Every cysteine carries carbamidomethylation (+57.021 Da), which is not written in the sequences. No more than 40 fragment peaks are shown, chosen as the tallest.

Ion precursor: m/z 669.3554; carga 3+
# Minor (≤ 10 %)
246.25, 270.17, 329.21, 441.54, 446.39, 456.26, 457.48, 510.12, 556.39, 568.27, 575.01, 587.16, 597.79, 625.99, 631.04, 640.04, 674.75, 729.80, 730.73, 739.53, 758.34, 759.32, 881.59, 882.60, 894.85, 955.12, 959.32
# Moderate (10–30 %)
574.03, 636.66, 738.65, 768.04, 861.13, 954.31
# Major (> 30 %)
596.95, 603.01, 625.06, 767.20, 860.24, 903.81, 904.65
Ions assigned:
270.17  b3-H2O
329.21  y3
456.26  b4-H2O
510.12  y9++
556.39  y5
574.03  y15+++ or y10++
603.01  y16+++ or b11-H2O++
625.06  y11++
636.66  y17+++
738.65  y13++
758.34  b7
767.20  y14++
860.24  y15++
881.59  y8
882.60  y8 isotope
903.81  y16++
954.31  y17++
Suggested sequence: VTSWGQVTEHPVEVKPGR, almost certain, 99%
Mods: none
Theoretical neutral mass: 2005.0381 Da
Bonds covered: 10 of 17
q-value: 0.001
Source protein: Lipoprotein (MXAN_5683, Q1D0K2)
Protein positions: 392-409
Measured neutral mass: 2005.044 Da

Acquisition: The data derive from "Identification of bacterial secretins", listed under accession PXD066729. Conditions of this sample: organism: Microcoleus autumnalis (Phormidium autumnale); material: cell envelope. Digestion of the proteins employed trypsin. Fragmentation: CID; instrument: LTQ Orbitrap Elite. Fragment m/z values are accurate only to about 0.5.